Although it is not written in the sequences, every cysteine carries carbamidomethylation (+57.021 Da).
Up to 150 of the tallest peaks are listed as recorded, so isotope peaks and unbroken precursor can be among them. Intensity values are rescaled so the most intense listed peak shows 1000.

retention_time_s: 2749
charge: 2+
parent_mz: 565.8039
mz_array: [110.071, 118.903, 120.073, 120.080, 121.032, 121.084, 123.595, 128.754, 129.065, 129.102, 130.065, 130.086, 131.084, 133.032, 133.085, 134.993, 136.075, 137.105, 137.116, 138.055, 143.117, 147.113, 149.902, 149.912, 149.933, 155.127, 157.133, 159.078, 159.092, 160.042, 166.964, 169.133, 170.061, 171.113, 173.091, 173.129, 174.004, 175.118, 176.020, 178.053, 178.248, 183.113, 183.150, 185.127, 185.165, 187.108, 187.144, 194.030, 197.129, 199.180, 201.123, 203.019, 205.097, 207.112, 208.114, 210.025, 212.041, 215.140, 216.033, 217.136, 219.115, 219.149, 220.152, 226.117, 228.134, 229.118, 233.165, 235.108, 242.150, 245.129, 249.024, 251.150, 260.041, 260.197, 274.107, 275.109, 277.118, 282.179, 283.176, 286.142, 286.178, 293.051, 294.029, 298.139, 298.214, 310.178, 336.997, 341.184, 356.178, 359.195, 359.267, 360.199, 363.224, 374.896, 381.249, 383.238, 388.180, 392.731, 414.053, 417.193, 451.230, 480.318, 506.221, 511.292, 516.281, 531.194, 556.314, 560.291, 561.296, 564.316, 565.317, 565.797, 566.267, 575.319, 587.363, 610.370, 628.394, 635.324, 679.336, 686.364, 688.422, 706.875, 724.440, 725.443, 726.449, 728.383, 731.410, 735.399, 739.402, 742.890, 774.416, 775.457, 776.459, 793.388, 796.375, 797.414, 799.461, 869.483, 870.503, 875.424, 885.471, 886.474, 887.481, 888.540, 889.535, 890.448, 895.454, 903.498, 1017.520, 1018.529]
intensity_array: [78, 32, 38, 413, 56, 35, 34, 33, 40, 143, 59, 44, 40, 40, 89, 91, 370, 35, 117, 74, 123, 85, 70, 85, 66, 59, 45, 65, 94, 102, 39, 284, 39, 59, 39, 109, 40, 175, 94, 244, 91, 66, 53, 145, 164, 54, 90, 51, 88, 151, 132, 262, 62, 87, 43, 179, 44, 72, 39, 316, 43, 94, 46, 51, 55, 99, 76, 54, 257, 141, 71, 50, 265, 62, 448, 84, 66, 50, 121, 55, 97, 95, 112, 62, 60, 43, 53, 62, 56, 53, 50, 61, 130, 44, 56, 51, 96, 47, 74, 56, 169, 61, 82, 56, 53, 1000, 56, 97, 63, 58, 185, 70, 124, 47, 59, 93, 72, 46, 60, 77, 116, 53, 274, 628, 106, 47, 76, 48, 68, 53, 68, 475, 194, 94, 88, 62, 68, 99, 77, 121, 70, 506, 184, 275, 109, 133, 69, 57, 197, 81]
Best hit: IMFEVQDLK[Label:13C(6)15N(2)] (0.85)
Modifications: a heavy SILAC label on K9; Molecular formula: C45[13C]6H83N9[15N]2O15S; Calculated monoisotopic mass: 1129.5933 Da; Explained intensity: 14%; Bond coverage: 7 of 8; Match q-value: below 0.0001; Source protein: Cytoplasmic dynein 1 heavy chain 1 (DYNC1H1, Q14204); Location: 2341-2349; Observed mass: 1129.593 Da; Order not fixed by the main ion series: D7-L8
Assigned peaks: 120.080 imm F | 121.084 imm F+i | 137.116 y1-18 | 155.127 y1 | 217.136 a2 | 245.129 b2 | 383.238 y3 | 511.292 y4 | 610.370 y5 | 739.402 y6 | 886.474 y7 | 887.481 y7+i | 1017.520 y8 | 1018.529 y8+i

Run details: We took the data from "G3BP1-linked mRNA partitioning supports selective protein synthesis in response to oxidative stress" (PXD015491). Sampled organism(s): Homo sapiens. The study asks how the stress granule nucleator G3BP1 partitions mRNAs and proteins under arsenite-induced oxidative stress in prostate cancer PC-3 cells. For proteomics, APEX proximity labelling compared heavy SILAC cells expressing APEX-G3BP1 with light SILAC cells expressing empty APEX vector, with or without arsenite. Biotinylated proteins were pulled down with streptavidin and the light and heavy samples were mixed per run. Recorded for this sample: strain: PC-3; material: cells; extract: streptavidin pull-down of APEX-biotinylated proteins; silac mix: light empty-vector APEX control and heavy APEX-G3BP1. Proteolysis: trypsin. How were the spectra acquired? On Orbitrap Fusion Lumos, using HCD.